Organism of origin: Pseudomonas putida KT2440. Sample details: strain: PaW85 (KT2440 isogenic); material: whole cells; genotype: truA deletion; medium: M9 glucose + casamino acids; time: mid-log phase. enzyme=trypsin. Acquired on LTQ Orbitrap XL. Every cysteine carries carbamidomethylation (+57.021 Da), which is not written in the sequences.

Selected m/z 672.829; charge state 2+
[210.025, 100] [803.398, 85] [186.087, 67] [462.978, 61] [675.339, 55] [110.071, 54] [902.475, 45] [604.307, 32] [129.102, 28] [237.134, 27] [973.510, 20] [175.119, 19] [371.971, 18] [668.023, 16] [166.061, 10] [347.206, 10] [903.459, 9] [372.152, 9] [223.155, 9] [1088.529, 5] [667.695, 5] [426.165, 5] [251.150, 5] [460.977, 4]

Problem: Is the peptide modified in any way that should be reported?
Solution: The answer is no.

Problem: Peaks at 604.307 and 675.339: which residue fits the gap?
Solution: It works out to 71.032, which fits alanine (A) (residue mass 71.037).

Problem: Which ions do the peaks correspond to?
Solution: {"175.119": "y1+", "347.206": "y3+", "604.307": "y6+", "675.339": "y7+", "803.398": "y8+", "902.475": "y9+", "973.510": "y10+", "1088.529": "y11+", "186.087": "b2+", "372.152": "b4+", "426.165": "b5-NH3+"}

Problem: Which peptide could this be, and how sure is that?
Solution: ANADAVQAAADTAR, confident, 99%

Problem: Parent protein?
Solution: Efflux transporter (PP_0179, Q88RF1), residues 157 to 170.